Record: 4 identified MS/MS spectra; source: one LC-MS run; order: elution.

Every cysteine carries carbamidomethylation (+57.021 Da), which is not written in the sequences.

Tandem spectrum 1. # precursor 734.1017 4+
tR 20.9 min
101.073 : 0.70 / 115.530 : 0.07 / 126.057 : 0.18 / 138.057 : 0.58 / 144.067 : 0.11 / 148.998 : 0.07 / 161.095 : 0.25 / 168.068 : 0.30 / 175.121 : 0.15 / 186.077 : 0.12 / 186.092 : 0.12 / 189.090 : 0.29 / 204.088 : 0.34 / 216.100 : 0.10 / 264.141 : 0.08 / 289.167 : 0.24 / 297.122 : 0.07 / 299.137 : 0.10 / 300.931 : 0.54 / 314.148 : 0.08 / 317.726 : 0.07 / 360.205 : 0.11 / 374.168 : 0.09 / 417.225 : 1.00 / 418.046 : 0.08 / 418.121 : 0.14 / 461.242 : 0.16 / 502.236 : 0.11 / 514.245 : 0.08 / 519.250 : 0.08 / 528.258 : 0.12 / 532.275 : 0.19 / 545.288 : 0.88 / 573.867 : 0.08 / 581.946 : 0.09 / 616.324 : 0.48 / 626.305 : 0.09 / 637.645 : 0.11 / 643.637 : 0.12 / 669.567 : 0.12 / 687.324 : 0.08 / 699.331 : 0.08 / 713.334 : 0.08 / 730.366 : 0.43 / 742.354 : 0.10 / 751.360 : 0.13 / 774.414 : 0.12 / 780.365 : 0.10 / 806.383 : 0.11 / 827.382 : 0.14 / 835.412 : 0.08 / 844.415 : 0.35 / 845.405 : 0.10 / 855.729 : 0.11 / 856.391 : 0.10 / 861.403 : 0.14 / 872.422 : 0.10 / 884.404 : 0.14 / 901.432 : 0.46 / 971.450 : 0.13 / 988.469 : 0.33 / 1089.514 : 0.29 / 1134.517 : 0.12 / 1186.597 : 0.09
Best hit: TSQGQSSNTSRPAAQGQGTTSGNNAQGANR (confidence 0.99)
Ions assigned:
101.073 : 0.70 [immonium Q] / 115.530 : 0.07 [unassigned] / 126.057 : 0.18 [unassigned] / 138.057 : 0.58 [unassigned] / 144.067 : 0.11 [unassigned] / 148.998 : 0.07 [unassigned] / 161.095 : 0.25 [a2] / 168.068 : 0.30 [unassigned] / 175.121 : 0.15 [y1] / 186.077 : 0.12 [unassigned] / 186.092 : 0.12 [unassigned] / 189.090 : 0.29 [b2] / 204.088 : 0.34 [unassigned] / 216.100 : 0.10 [internal SQ] / 264.141 : 0.08 [unassigned] / 289.167 : 0.24 [y2] / 297.122 : 0.07 [unassigned] / 299.137 : 0.10 [b3-H2O] / 300.931 : 0.54 [unassigned] / 314.148 : 0.08 [internal QGQ] / 317.726 : 0.07 [unassigned] / 360.205 : 0.11 [y3] / 374.168 : 0.09 [b4] / 417.225 : 1.00 [y4] / 418.046 : 0.08 [unassigned] / 418.121 : 0.14 [unassigned] / 461.242 : 0.16 [unassigned] / 502.236 : 0.11 [b5] / 514.245 : 0.08 [unassigned] / 519.250 : 0.08 [unassigned] / 528.258 : 0.12 [y5-NH3] / 532.275 : 0.19 [unassigned] / 545.288 : 0.88 [y5] / 573.867 : 0.08 [unassigned] / 581.946 : 0.09 [unassigned] / 616.324 : 0.48 [y6] / 626.305 : 0.09 [unassigned] / 637.645 : 0.11 [unassigned] / 643.637 : 0.12 [unassigned] / 669.567 : 0.12 [unassigned] / 687.324 : 0.08 [b14 2+] / 699.331 : 0.08 [unassigned] / 713.334 : 0.08 [y7-NH3] / 730.366 : 0.43 [y7] / 742.354 : 0.10 [b15-H2O 2+] / 751.360 : 0.13 [b15 2+] / 774.414 : 0.12 [unassigned] / 780.365 : 0.10 [unassigned] / 806.383 : 0.11 [unassigned] / 827.382 : 0.14 [y8-NH3] / 835.412 : 0.08 [unassigned] / 844.415 : 0.35 [y8] / 845.405 : 0.10 [unassigned] / 855.729 : 0.11 [unassigned] / 856.391 : 0.10 [unassigned] / 861.403 : 0.14 [unassigned] / 872.422 : 0.10 [b18 2+] / 884.404 : 0.14 [y9-NH3] / 901.432 : 0.46 [y9] / 971.450 : 0.13 [y10-NH3] / 988.469 : 0.33 [y10] / 1089.514 : 0.29 [y11] / 1134.517 : 0.12 [b11] / 1186.597 : 0.09 [unassigned]

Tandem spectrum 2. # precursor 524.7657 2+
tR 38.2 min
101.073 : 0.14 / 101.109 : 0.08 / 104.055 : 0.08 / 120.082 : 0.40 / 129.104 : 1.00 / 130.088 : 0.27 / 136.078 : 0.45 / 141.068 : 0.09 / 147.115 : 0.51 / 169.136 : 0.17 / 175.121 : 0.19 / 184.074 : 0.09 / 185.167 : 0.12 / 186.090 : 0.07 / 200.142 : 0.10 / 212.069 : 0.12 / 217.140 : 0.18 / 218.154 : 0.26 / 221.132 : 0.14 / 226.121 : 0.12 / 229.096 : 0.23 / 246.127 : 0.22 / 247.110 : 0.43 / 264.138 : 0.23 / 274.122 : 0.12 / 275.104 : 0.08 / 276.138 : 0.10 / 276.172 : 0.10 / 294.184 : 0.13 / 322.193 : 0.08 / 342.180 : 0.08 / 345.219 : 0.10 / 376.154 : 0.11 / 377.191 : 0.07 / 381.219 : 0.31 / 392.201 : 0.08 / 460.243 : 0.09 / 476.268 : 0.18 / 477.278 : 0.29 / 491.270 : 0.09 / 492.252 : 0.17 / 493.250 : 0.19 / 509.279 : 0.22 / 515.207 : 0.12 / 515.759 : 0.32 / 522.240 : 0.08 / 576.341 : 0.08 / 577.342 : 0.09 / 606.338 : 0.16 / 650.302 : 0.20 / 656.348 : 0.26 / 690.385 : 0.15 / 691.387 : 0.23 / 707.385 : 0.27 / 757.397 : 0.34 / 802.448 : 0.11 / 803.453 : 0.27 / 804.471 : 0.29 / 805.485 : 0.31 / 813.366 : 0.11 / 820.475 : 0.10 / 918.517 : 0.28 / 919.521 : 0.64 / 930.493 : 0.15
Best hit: QYTFQYAK (confidence 0.99)
Ions assigned:
101.073 : 0.14 [a1] / 101.109 : 0.08 [immonium K] / 104.055 : 0.08 [unassigned] / 120.082 : 0.40 [immonium F] / 129.104 : 1.00 [y1-H2O] / 130.088 : 0.27 [y1-NH3] / 136.078 : 0.45 [immonium Y] / 141.068 : 0.09 [unassigned] / 147.115 : 0.51 [y1] / 169.136 : 0.17 [unassigned] / 175.121 : 0.19 [unassigned] / 184.074 : 0.09 [unassigned] / 185.167 : 0.12 [unassigned] / 186.090 : 0.07 [unassigned] / 200.142 : 0.10 [y2-H2O] / 212.069 : 0.12 [unassigned] / 217.140 : 0.18 [unassigned] / 218.154 : 0.26 [y2] / 221.132 : 0.14 [unassigned] / 226.121 : 0.12 [unassigned] / 229.096 : 0.23 [unassigned] / 246.127 : 0.22 [unassigned] / 247.110 : 0.43 [unassigned] / 264.138 : 0.23 [a2] / 274.122 : 0.12 [b2-H2O] / 275.104 : 0.08 [b2-NH3] / 276.138 : 0.10 [unassigned] / 276.172 : 0.10 [unassigned] / 294.184 : 0.13 [unassigned] / 322.193 : 0.08 [unassigned] / 342.180 : 0.08 [unassigned] / 345.219 : 0.10 [unassigned] / 376.154 : 0.11 [b3-NH3] / 377.191 : 0.07 [unassigned] / 381.219 : 0.31 [y3] / 392.201 : 0.08 [unassigned] / 460.243 : 0.09 [unassigned] / 476.268 : 0.18 [unassigned] / 477.278 : 0.29 [unassigned] / 491.270 : 0.09 [y4-H2O] / 492.252 : 0.17 [y4-NH3] / 493.250 : 0.19 [unassigned] / 509.279 : 0.22 [y4] / 515.207 : 0.12 [unassigned] / 515.759 : 0.32 [precursor-H2O 2+] / 522.240 : 0.08 [b4-H2O] / 576.341 : 0.08 [unassigned] / 577.342 : 0.09 [unassigned] / 606.338 : 0.16 [unassigned] / 650.302 : 0.20 [b5-H2O] / 656.348 : 0.26 [y5] / 690.385 : 0.15 [unassigned] / 691.387 : 0.23 [unassigned] / 707.385 : 0.27 [unassigned] / 757.397 : 0.34 [y6] / 802.448 : 0.11 [unassigned] / 803.453 : 0.27 [unassigned] / 804.471 : 0.29 [unassigned] / 805.485 : 0.31 [unassigned] / 813.366 : 0.11 [b6-H2O] / 820.475 : 0.10 [unassigned] / 918.517 : 0.28 [unassigned] / 919.521 : 0.64 [unassigned] / 930.493 : 0.15 [unassigned]

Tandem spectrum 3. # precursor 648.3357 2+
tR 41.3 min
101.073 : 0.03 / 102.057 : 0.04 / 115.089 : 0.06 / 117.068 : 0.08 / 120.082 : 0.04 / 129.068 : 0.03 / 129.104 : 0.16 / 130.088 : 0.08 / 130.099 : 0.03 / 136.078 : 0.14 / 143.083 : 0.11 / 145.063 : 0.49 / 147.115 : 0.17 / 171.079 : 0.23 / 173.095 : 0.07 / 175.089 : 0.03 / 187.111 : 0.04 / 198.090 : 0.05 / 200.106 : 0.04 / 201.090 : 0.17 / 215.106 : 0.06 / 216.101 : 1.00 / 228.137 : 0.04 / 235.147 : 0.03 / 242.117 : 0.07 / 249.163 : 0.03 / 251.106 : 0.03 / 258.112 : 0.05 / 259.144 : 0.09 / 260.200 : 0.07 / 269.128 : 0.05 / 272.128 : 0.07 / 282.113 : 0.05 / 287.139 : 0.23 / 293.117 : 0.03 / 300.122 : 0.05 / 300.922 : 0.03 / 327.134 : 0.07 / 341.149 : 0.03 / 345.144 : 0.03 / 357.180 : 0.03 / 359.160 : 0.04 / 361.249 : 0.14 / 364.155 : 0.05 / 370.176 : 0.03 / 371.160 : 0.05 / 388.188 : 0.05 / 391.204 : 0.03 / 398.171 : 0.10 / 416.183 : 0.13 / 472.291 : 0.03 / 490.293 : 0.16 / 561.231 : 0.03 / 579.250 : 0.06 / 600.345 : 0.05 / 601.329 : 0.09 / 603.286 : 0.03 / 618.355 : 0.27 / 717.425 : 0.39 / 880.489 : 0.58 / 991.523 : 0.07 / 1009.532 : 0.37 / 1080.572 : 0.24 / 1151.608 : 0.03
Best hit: SGAAEYVQETIK (confidence 0.99)
Ions assigned:
101.073 : 0.03 [immonium Q] / 102.057 : 0.04 [immonium E] / 115.089 : 0.06 [internal AA-CO] / 117.068 : 0.08 [a2] / 120.082 : 0.04 [unassigned] / 129.068 : 0.03 [internal GA] / 129.104 : 0.16 [y1-H2O] / 130.088 : 0.08 [y1-NH3] / 130.099 : 0.03 [unassigned] / 136.078 : 0.14 [immonium Y] / 143.083 : 0.11 [internal AA] / 145.063 : 0.49 [b2] / 147.115 : 0.17 [y1] / 171.079 : 0.23 [unassigned] / 173.095 : 0.07 [internal AE-CO] / 175.089 : 0.03 [unassigned] / 187.111 : 0.04 [unassigned] / 198.090 : 0.05 [b3-H2O] / 200.106 : 0.04 [internal GAA] / 201.090 : 0.17 [internal AE] / 215.106 : 0.06 [unassigned] / 216.101 : 1.00 [b3] / 228.137 : 0.04 [internal VQ] / 235.147 : 0.03 [unassigned] / 242.117 : 0.07 [unassigned] / 249.163 : 0.03 [unassigned] / 251.106 : 0.03 [unassigned] / 258.112 : 0.05 [internal QE] / 259.144 : 0.09 [a4] / 260.200 : 0.07 [y2] / 269.128 : 0.05 [b4-H2O] / 272.128 : 0.07 [internal AAE] / 282.113 : 0.05 [unassigned] / 287.139 : 0.23 [b4] / 293.117 : 0.03 [internal EY] / 300.122 : 0.05 [unassigned] / 300.922 : 0.03 [unassigned] / 327.134 : 0.07 [unassigned] / 341.149 : 0.03 [internal QET-H2O] / 345.144 : 0.03 [unassigned] / 357.180 : 0.03 [internal VQE] / 359.160 : 0.04 [internal QET] / 361.249 : 0.14 [y3] / 364.155 : 0.05 [internal AEY] / 370.176 : 0.03 [unassigned] / 371.160 : 0.05 [unassigned] / 388.188 : 0.05 [a5] / 391.204 : 0.03 [internal YVQ] / 398.171 : 0.10 [b5-H2O] / 416.183 : 0.13 [b5] / 472.291 : 0.03 [unassigned] / 490.293 : 0.16 [y4] / 561.231 : 0.03 [unassigned] / 579.250 : 0.06 [b6] / 600.345 : 0.05 [y5-H2O] / 601.329 : 0.09 [y5-NH3] / 603.286 : 0.03 [unassigned] / 618.355 : 0.27 [y5] / 717.425 : 0.39 [y6] / 880.489 : 0.58 [y7] / 991.523 : 0.07 [y8-H2O] / 1009.532 : 0.37 [y8] / 1080.572 : 0.24 [y9] / 1151.608 : 0.03 [y10]

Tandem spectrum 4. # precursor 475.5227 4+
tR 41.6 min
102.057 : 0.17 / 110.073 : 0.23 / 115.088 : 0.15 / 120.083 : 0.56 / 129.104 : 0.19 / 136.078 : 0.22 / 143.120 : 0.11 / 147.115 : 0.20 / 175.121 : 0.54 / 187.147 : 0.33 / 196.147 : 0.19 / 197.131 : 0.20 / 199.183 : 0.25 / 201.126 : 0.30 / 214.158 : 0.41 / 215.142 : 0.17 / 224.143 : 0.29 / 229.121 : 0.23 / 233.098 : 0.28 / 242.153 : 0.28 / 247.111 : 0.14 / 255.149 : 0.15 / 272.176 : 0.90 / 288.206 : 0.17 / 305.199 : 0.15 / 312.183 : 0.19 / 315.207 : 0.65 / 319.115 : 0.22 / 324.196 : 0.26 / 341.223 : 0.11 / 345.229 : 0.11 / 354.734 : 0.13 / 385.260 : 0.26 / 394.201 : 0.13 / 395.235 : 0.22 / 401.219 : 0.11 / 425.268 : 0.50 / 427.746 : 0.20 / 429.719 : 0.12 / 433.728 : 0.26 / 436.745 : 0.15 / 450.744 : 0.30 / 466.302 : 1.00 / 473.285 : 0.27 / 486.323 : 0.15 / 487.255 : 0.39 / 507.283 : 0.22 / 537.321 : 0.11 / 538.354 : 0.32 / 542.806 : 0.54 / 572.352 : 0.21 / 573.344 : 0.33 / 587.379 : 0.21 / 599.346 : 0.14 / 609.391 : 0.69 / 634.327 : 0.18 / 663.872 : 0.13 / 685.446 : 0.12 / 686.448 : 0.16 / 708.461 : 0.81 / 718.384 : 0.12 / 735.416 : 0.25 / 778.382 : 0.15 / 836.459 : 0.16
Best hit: ILTHGGPSHLAIESTLPR (confidence 0.90)
Ions assigned:
102.057 : 0.17 [immonium E] / 110.073 : 0.23 [immonium H] / 115.088 : 0.15 [unassigned] / 120.083 : 0.56 [unassigned] / 129.104 : 0.19 [unassigned] / 136.078 : 0.22 [unassigned] / 143.120 : 0.11 [unassigned] / 147.115 : 0.20 [unassigned] / 175.121 : 0.54 [y1] / 187.147 : 0.33 [unassigned] / 196.147 : 0.19 [unassigned] / 197.131 : 0.20 [unassigned] / 199.183 : 0.25 [a2] / 201.126 : 0.30 [unassigned] / 214.158 : 0.41 [unassigned] / 215.142 : 0.17 [unassigned] / 224.143 : 0.29 [b4-H2O 2+] / 229.121 : 0.23 [unassigned] / 233.098 : 0.28 [unassigned] / 242.153 : 0.28 [unassigned] / 247.111 : 0.14 [unassigned] / 255.149 : 0.15 [y2-NH3] / 272.176 : 0.90 [y2] / 288.206 : 0.17 [unassigned] / 305.199 : 0.15 [unassigned] / 312.183 : 0.19 [unassigned] / 315.207 : 0.65 [unassigned] / 319.115 : 0.22 [unassigned] / 324.196 : 0.26 [unassigned] / 341.223 : 0.11 [unassigned] / 345.229 : 0.11 [unassigned] / 354.734 : 0.13 [unassigned] / 385.260 : 0.26 [y3] / 394.201 : 0.13 [unassigned] / 395.235 : 0.22 [unassigned] / 401.219 : 0.11 [unassigned] / 425.268 : 0.50 [unassigned] / 427.746 : 0.20 [unassigned] / 429.719 : 0.12 [unassigned] / 433.728 : 0.26 [unassigned] / 436.745 : 0.15 [unassigned] / 450.744 : 0.30 [b9 2+] / 466.302 : 1.00 [unassigned] / 473.285 : 0.27 [unassigned] / 486.323 : 0.15 [unassigned] / 487.255 : 0.39 [unassigned] / 507.283 : 0.22 [b10 2+] / 537.321 : 0.11 [unassigned] / 538.354 : 0.32 [unassigned] / 542.806 : 0.54 [b11 2+] / 572.352 : 0.21 [unassigned] / 573.344 : 0.33 [y5] / 587.379 : 0.21 [unassigned] / 599.346 : 0.14 [b12 2+] / 609.391 : 0.69 [unassigned] / 634.327 : 0.18 [unassigned] / 663.872 : 0.13 [b13 2+] / 685.446 : 0.12 [unassigned] / 686.448 : 0.16 [unassigned] / 708.461 : 0.81 [unassigned] / 718.384 : 0.12 [unassigned] / 735.416 : 0.25 [unassigned] / 778.382 : 0.15 [unassigned] / 836.459 : 0.16 [unassigned]

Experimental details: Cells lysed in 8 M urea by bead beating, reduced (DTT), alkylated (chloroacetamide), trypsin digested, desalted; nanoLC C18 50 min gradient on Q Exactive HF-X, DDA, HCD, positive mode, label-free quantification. The sample: material: bacterial cells; medium: meat simulation medium; time: exponential growth phase. enzyme=trypsin. Peptides were fragmented with HCD and the spectra were recorded on Q Exactive HF-X.